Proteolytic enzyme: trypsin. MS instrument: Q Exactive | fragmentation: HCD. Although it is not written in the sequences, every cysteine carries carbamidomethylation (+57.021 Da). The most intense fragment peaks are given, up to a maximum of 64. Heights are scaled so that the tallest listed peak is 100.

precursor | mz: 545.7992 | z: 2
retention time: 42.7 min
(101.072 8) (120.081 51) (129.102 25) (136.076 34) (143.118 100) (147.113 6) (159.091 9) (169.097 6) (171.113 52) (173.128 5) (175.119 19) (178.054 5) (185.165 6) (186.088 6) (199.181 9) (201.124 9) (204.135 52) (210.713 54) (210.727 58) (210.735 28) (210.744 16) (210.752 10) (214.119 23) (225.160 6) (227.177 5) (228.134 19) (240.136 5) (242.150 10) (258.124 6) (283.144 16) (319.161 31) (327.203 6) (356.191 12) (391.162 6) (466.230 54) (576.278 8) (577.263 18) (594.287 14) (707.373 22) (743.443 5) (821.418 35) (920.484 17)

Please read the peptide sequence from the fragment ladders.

Precursor m/z 545.7992, charge 2+, neutral mass 1089.584 Da.

y ions in order from the C-terminus, measured from water plus a proton (19.018):
y1 147.113: +128.095 = K
y2 204.135: +57.022 = G
y3 319.161: +115.026 = D
y4 466.230: +147.069 = F
y5 594.287: +128.057 = Q
y6 707.373: +113.086 = L/I
y7 821.418: +114.045 = N
y8 920.484: +99.066 = V
Whole peptide (MH+) minus the last y ion: 170.11 = possibly A + V, or G + L/I

What the steps support is [gap 170.11]VNLQFDGK; they leave the rest open. L is written for L/I.

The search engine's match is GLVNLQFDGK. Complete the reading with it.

- GL: calculated 170.106, observed 170.11
The peptide's calculated mass is 1089.582 Da.

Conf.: 0.99
Assignments:
a2+ 143.118
y4+ 466.230
b2+ 171.113
y2+ 204.135
F immonium 120.081
y7+ 821.418
y3+ 319.161
y1-H2O+ 129.102
internal VN 214.119
y6+ 707.373
internal NL 228.134
y5-NH3+ 577.263
y8+ 920.484
y5+ 594.287
internal NLQ 356.191
internal LQ 242.150
Q immonium 101.072
y5-H2O+ 576.278
y1+ 147.113
internal QFD 391.162
internal LVN 327.203